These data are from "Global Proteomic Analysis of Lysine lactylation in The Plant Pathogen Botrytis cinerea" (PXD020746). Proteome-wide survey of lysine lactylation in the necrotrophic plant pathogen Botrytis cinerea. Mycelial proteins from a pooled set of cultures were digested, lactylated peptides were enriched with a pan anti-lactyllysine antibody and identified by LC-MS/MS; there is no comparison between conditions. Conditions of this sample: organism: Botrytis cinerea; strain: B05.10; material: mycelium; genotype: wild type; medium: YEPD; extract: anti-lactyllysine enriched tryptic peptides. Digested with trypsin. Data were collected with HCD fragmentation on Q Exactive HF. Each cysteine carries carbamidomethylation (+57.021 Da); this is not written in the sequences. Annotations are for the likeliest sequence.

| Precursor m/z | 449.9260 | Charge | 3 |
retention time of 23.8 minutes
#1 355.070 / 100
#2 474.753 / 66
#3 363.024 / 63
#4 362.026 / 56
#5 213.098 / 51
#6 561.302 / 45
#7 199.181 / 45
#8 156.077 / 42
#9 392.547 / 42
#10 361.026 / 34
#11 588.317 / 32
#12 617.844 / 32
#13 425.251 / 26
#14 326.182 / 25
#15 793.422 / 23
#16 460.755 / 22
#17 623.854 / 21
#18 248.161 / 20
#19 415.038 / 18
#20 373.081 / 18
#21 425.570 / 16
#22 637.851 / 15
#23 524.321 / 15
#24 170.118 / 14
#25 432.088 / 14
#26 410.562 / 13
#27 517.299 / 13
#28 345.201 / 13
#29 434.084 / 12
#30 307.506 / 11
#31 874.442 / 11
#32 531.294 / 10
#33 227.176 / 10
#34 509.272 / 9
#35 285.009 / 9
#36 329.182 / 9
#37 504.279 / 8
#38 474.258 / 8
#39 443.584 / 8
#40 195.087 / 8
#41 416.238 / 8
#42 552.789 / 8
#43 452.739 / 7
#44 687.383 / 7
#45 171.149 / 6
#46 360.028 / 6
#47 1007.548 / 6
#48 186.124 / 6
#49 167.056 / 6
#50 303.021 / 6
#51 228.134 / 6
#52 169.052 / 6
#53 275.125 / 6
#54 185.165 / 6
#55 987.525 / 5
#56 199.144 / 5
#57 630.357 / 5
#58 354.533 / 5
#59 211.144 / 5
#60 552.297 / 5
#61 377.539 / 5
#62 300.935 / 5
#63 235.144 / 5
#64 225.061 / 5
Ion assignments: [(248.161, "y2"), (474.258, "y4"), (630.357, "y5"), (793.422, "y6"), (1007.548, "y7"), (504.279, "y7 2+"), (561.302, "y8 2+"), (617.844, "y9 2+"), (227.176, "b2"), (552.297, "y8-H2O 2+"), (552.789, "y8-NH3 2+"), (199.181, "a2")]
Call: LLNK[hydroxyisobutyryl]YRPETK, very likely, 90%
Modified residues: hydroxyisobutyrylation on K4
Formula: C61H102N16O18
Theoretical neutral mass: 1346.7558 Da
Error: +0.3 ppm
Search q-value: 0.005
Measured neutral mass: 1346.756 Da